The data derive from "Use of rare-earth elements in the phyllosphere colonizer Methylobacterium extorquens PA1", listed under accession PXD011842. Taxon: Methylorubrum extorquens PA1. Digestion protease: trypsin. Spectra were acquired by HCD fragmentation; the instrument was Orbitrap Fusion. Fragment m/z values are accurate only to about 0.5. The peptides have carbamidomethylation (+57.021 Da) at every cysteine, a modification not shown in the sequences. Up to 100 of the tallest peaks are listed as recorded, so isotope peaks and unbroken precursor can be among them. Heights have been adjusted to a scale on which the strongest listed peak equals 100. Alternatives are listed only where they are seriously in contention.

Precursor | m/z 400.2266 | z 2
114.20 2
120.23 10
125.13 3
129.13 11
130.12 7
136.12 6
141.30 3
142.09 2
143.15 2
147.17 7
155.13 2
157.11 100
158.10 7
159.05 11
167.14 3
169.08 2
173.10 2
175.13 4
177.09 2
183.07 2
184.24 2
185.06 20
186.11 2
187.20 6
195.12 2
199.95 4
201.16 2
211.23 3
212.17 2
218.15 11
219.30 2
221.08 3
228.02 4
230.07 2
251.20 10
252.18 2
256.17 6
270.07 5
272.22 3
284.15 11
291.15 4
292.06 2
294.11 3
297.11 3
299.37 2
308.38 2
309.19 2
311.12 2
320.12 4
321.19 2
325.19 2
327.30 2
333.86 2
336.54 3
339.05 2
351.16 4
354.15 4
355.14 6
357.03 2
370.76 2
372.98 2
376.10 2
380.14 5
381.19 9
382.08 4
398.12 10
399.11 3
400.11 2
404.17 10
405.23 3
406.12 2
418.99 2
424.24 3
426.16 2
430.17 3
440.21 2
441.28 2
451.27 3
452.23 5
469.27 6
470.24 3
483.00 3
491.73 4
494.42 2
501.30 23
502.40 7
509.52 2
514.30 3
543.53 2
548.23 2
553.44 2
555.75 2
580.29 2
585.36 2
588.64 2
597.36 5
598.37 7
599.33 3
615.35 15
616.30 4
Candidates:
1. AINPWAK [95%]
Theoretical neutral mass: 798.4388 Da | Mass error: -0.2 ppm | Share of listed intensity explained: 46% | Residues the ladder does not order: A1-I2
Ion assignments:
mz,ion
129.13,y1-H2O
147.17,y1
157.11,a2
159.05,W immonium
167.14,b2-H2O
185.06,b2
218.15,y2
251.20,y4²⁺
404.17,y3
405.23,y3 M+1
501.30,y4
502.40,y4 M+1
615.35,y5
616.30,y5 M+1